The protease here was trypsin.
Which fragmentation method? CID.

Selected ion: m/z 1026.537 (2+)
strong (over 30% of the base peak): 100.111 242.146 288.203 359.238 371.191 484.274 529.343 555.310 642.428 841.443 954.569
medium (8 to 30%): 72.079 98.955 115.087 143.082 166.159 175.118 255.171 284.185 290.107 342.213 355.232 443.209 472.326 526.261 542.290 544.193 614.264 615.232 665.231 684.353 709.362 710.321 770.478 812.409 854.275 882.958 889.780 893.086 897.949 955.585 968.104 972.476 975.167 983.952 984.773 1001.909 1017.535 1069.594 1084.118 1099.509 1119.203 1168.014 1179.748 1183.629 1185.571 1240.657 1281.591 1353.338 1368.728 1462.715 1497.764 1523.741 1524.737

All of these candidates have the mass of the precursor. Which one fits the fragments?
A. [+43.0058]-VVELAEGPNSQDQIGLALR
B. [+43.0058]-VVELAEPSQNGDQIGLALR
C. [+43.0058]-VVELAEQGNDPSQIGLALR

C fits best. Number of matched b and y ions: 17 for A, 17 for B and 22 for C.

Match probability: 0.90
Ions assigned: 72.079 V immonium | 115.087 a1 | 143.082 b1 | 175.118 y1 | 242.146 b2 | 288.203 y2 | 342.213 y3-NH3 | 355.232 int(IGLA) | 359.238 y3 | 371.191 b3 | 443.209 int(ELAE) | 472.326 y4 | 484.274 b4 | 529.343 y5 | 555.310 b5 | 642.428 y6 | 684.353 b6 | 770.478 y7 | 812.409 b7 | 841.443 y16++ | 954.569 y9 | 1017.535 parent-H2O++ | 1069.594 y10 | 1183.629 y11 | 1240.657 y12 | 1368.728 y13 | 1497.764 y14 | 1523.741 b14 | 1524.737 b14 iso1